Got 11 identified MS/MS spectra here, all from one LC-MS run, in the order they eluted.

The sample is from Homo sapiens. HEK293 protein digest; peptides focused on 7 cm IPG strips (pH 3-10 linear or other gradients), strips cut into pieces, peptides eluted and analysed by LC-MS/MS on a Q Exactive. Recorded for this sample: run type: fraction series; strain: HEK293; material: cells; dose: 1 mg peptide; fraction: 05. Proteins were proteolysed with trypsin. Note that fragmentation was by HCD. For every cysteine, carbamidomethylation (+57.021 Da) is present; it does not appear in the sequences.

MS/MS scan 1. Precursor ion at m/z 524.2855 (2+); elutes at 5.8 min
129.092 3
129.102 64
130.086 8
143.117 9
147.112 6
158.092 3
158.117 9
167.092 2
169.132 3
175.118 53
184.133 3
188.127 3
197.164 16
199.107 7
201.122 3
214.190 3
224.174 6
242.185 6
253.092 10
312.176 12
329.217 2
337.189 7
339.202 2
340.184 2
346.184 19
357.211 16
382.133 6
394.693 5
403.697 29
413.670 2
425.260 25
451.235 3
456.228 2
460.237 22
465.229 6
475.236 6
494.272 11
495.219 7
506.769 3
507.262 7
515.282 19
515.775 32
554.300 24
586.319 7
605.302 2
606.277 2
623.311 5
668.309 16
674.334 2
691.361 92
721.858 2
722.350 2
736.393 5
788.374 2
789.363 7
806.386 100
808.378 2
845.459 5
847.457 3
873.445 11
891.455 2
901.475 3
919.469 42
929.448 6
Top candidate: KIDHELHR (prob. 99%)
Modified residues: none | Monoisotopic mass: 1046.5621 Da | Intensity explained: 73% | Protein: Nesprin-2 (SYNE2, Q8WXH0) | Protein's organism: Homo sapiens
Identified fragments: {"y1": 175.118, "y2": 312.176, "y3": 425.260, "y4": 554.300, "y5": 691.361, "y5++": 346.184, "y6": 806.386, "y6++": 403.697, "y7": 919.469, "y7++": 460.237, "b2": 242.185, "b3": 357.211, "b4": 494.272, "b5": 623.311, "b6": 736.393, "b7": 873.445, "y1-NH3": 158.092, "y5-NH3": 674.334, "y6-H2O": 788.374, "y6-NH3": 789.363, "y6-H2O++": 394.693, "y7-H2O++": 451.235, "b2-H2O": 224.174, "b3-H2O": 339.202, "b3-NH3": 340.184, "b5-H2O": 605.302, "a2": 214.190, "a3": 329.217, "a7": 845.459, "p-H2O++": 515.282, "p-NH3++": 515.775, "int(DH)": 253.092, "int(DHE)": 382.133, "int(IDHE)": 495.219}

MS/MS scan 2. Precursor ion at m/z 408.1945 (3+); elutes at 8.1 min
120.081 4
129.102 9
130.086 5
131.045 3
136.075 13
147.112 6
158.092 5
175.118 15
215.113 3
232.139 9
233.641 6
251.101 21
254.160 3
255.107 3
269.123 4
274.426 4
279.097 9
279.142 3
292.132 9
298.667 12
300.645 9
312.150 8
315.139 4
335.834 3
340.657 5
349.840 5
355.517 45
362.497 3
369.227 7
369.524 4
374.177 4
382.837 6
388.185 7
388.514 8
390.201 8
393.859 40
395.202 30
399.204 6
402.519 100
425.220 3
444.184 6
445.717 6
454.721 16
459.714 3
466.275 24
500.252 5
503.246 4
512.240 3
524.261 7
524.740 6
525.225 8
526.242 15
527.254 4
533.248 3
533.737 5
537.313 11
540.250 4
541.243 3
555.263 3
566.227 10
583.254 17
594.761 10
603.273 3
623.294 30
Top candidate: [Carbamyl]-DRERPMYGR (prob. 99%)
Modified residues: carbamylation on the N-terminus | Monoisotopic mass: 1221.5673 Da | Intensity explained: 56% | Protein: Emerin (EMD, P50402) | Protein's organism: Homo sapiens
Identified fragments: {"y1": 175.118, "y2": 232.139, "y3": 395.202, "y4": 526.242, "y5": 623.294, "y5++": 312.150, "y6++": 390.201, "y7++": 454.721, "y8+++": 355.517, "b2": 315.139, "b3": 444.184, "b4++": 300.645, "y1-NH3": 158.092, "y2-NH3": 215.113, "y7-H2O++": 445.717, "y8-NH3++": 524.261, "b4-NH3": 583.254, "b4-NH3++": 292.132, "b5-NH3++": 340.657, "a1": 131.045, "p-NH3+++": 402.519, "int(RP)": 254.160, "Y immonium": 136.075}

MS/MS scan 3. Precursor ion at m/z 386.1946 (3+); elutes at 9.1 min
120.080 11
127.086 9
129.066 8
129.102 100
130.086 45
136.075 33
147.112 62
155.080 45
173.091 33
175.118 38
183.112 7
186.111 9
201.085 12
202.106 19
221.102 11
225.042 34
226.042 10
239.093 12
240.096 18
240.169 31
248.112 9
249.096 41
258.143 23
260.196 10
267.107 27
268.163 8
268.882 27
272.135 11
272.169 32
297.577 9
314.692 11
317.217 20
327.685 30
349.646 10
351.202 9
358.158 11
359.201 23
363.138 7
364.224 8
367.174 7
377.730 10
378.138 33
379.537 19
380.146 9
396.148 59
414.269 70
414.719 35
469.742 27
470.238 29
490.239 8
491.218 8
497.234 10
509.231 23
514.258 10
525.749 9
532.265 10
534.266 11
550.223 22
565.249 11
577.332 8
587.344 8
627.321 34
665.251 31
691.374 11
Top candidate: AEQHNYPGIK (prob. 99%)
Modified residues: none | Monoisotopic mass: 1155.5673 Da | Intensity explained: 35% | Protein: Cytoskeleton-associated protein 2-like (CKAP2L, Q8IYA6) | Protein's organism: Homo sapiens
Identified fragments: {"y1": 147.112, "y2": 260.196, "y3": 317.217, "y4": 414.269, "y5": 577.332, "y6": 691.374, "y7++": 414.719, "b2": 201.085, "y1-H2O": 129.102, "y1-NH3": 130.086, "y8-NH3++": 470.238, "y9-H2O++": 534.266, "a2": 173.091, "int(PGI)": 268.163, "Y immonium": 136.075}

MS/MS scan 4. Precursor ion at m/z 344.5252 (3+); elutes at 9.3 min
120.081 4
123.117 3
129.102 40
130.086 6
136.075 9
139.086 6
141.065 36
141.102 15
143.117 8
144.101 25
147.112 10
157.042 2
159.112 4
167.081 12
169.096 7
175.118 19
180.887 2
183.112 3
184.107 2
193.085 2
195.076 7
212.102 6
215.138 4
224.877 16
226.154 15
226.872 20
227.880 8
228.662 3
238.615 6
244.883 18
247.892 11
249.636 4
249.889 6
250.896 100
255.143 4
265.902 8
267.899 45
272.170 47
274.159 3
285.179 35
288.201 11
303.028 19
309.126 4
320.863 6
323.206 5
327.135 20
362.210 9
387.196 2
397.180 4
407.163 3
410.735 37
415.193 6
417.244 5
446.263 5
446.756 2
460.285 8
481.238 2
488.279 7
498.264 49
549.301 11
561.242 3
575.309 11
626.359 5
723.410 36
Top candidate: [Carbamyl]-PAPPKPEPR (prob. 99%)
Modified residues: carbamylation on the N-terminus | Monoisotopic mass: 1030.5560 Da | Intensity explained: 32% | Protein: High mobility group nucleosome-binding domain-containing protein 4 (HMGN4, O00479) | Protein's organism: Homo sapiens
Identified fragments: {"y1": 175.118, "y2": 272.170, "y4": 498.264, "y4++": 249.636, "y5": 626.359, "y6": 723.410, "y6++": 362.210, "y7++": 410.735, "y7+++": 274.159, "b1": 141.065, "b2": 212.102, "y2-NH3": 255.143, "y4-NH3": 481.238, "a2": 184.107, "int(PPK)": 323.206, "int(PPKPE)": 549.301}

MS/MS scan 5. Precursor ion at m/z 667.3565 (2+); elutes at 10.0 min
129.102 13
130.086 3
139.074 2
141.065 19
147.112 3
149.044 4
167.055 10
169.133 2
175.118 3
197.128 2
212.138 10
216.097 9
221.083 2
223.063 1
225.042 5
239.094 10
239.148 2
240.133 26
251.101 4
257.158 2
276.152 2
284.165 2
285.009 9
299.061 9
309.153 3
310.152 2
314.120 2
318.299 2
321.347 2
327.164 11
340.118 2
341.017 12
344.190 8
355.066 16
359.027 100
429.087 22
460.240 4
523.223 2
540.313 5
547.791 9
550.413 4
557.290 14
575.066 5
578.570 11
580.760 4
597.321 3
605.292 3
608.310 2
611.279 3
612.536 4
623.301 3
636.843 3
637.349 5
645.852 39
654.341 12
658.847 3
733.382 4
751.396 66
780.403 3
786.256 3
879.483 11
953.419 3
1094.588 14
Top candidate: [Carbamyl]-PVSQKPPPPSEK (prob. 99%)
Modified residues: carbamylation on the N-terminus | Monoisotopic mass: 1332.7038 Da | Intensity explained: 42% | Protein: BAG family molecular chaperone regulator 3 (BAG3, O95817) | Protein's organism: Homo sapiens
Identified fragments: {"y1": 147.112, "y2": 276.152, "y4": 460.240, "y5": 557.290, "y6": 654.341, "y7": 751.396, "y8": 879.483, "y10": 1094.588, "y10++": 547.791, "y11++": 597.321, "b1": 141.065, "b2": 240.133, "b3": 327.164, "y1-H2O": 129.102, "y1-NH3": 130.086, "y7-H2O": 733.382, "b3-H2O": 309.153, "a2": 212.138, "p-NH3++": 658.847, "int(SQK)": 344.190, "int(PPPPSE)": 605.292}

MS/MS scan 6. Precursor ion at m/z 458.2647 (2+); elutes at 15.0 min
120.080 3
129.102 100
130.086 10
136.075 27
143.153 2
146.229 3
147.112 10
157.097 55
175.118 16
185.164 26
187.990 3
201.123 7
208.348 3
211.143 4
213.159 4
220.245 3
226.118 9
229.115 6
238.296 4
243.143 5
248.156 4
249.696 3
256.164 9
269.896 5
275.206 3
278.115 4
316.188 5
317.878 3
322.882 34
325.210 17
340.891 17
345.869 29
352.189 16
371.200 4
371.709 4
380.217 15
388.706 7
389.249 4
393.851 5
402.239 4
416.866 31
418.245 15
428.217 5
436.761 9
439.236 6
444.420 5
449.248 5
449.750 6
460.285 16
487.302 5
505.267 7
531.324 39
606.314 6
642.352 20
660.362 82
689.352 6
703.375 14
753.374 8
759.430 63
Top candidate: [Carbamyl]-IVEAANKK (prob. 99%)
Modified residues: carbamylation on the N-terminus | Monoisotopic mass: 914.5185 Da | Intensity explained: 54% | Protein: NADH dehydrogenase [ubiquinone] 1 alpha subcomplex assembly factor 2 (NDUFAF2, Q8N183) | Protein's organism: Homo sapiens
Identified fragments: {"y1": 147.112, "y2": 275.206, "y3": 389.249, "y4": 460.285, "y5": 531.324, "y6": 660.362, "y7": 759.430, "y7++": 380.217, "b1": 157.097, "b2": 256.164, "y1-NH3": 130.086, "y6-H2O": 642.352, "y7-NH3++": 371.709, "a1": 129.102, "p-NH3++": 449.750, "int(VE-CO)": 201.123, "int(VE)": 229.115, "int(NK)": 243.143}

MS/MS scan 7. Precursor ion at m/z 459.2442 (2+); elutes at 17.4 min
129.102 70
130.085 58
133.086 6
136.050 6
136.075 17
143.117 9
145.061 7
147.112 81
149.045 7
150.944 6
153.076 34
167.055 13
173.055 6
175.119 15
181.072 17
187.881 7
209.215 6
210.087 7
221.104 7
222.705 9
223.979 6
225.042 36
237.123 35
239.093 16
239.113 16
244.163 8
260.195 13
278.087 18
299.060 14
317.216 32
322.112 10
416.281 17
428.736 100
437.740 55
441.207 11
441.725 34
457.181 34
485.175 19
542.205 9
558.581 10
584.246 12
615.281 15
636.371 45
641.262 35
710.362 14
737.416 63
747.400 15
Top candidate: [Carbamyl]-HTGYVGLK (prob. 99%)
Modified residues: carbamylation on the N-terminus | Monoisotopic mass: 916.4767 Da | Intensity explained: 41% | Protein: Ubiquitin carboxyl-terminal hydrolase 7 (USP7, Q93009) | Protein's organism: Homo sapiens
Identified fragments: {"y1": 147.112, "y2": 260.195, "y3": 317.216, "y4": 416.281, "y6": 636.371, "y7": 737.416, "b1": 181.072, "y1-H2O": 129.102, "y1-NH3": 130.085, "a1": 153.076, "Y immonium": 136.075}

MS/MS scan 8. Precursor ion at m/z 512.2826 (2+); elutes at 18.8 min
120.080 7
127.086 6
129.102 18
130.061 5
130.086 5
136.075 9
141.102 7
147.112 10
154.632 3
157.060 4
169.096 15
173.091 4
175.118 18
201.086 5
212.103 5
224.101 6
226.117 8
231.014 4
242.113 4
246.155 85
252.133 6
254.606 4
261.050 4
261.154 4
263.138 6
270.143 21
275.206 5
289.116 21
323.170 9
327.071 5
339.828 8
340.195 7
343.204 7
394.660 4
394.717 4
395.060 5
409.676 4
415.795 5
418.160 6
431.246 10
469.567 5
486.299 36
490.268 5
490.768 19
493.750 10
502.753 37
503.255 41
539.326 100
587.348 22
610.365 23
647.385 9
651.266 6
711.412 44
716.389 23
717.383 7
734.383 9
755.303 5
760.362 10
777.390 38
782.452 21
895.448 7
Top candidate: [Carbamyl]-TPATAPVPAR (prob. 99%)
Modified residues: carbamylation on the N-terminus | Monoisotopic mass: 1022.5509 Da | Intensity explained: 40% | Protein: DNA repair protein XRCC1 (XRCC1, P18887) | Protein's organism: Homo sapiens
Identified fragments: {"y1": 175.118, "y2": 246.155, "y3": 343.204, "y5": 539.326, "y6": 610.365, "y7": 711.412, "y8": 782.452, "b2": 242.113, "y9-H2O++": 431.246, "b2-H2O": 224.101, "int(PAT-H2O)": 252.133, "int(PAT)": 270.143}

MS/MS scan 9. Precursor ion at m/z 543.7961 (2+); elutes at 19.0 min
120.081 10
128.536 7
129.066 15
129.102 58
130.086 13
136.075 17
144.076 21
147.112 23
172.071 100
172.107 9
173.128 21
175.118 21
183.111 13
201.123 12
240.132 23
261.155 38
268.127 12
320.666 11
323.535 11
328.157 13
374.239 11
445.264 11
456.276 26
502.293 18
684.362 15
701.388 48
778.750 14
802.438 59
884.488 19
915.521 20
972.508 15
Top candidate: [Carbamyl]-QITAQQINK (prob. 99%)
Modified residues: carbamylation on the N-terminus | Monoisotopic mass: 1085.5829 Da | Intensity explained: 64% | Protein: Regulator of nonsense transcripts 1 (UPF1, Q92900) | Protein's organism: Homo sapiens
Identified fragments: {"y1": 147.112, "y2": 261.155, "y3": 374.239, "y4": 502.293, "y6": 701.388, "y7": 802.438, "y8": 915.521, "b1": 172.071, "y1-H2O": 129.102, "y1-NH3": 130.086, "y6-NH3": 684.362, "b2-NH3": 268.127, "a1": 144.076, "int(AQQ)": 328.157}

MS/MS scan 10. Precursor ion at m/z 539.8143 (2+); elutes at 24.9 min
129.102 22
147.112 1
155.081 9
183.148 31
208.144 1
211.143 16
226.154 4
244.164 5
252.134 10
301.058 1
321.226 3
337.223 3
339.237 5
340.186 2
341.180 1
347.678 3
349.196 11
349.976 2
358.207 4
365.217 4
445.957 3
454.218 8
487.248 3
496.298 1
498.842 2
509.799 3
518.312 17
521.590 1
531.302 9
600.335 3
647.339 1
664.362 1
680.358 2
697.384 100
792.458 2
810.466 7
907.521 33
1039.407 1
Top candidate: [Carbamyl]-KPIPLENPK (prob. 99%)
Modified residues: carbamylation on the N-terminus | Monoisotopic mass: 1077.6182 Da | Intensity explained: 80% | Protein: Nucleolar complex protein 3 homolog (NOC3L, Q8WTT2) | Protein's organism: Homo sapiens
Identified fragments: {"y1": 147.112, "y2": 244.164, "y3": 358.207, "y4": 487.248, "y5": 600.335, "y6": 697.384, "y6++": 349.196, "y7": 810.466, "y8": 907.521, "y1-H2O": 129.102, "y2-H2O": 226.154, "y3-NH3": 341.180, "y6-NH3": 680.358, "y7-H2O": 792.458, "b2-NH3": 252.134, "b3-NH3": 365.217, "p-NH3++": 531.302, "int(PI-CO)": 183.148, "int(PI)": 211.143, "int(PLE)": 340.186, "int(PIPLEN)": 664.362}

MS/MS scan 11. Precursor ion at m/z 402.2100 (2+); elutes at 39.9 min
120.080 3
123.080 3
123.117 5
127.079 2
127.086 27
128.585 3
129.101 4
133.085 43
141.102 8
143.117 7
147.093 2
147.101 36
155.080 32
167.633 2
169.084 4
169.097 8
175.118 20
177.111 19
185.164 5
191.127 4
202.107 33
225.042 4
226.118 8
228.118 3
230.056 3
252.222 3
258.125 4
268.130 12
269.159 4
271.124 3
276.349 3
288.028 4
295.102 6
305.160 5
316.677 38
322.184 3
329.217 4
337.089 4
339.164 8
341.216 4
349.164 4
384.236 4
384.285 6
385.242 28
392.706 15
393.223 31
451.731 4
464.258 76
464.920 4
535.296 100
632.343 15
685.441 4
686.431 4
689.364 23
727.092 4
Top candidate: [Carbamyl]-AGPAAAFR (prob. 99%)
Modified residues: carbamylation on the N-terminus | Monoisotopic mass: 802.4086 Da | Intensity explained: 55% | Protein: Transmembrane protein 256 (TMEM256, Q8N2U0) | Protein's organism: Homo sapiens
Identified fragments: {"y1": 175.118, "y2": 322.184, "y3": 393.223, "y4": 464.258, "y5": 535.296, "y6": 632.343, "y6++": 316.677, "y7": 689.364, "y2-NH3": 305.160, "int(GP-CO)": 127.086, "int(PA-CO)": 141.102, "int(GP)": 155.080, "int(PA)": 169.097, "int(GPA)": 226.118, "F immonium": 120.080}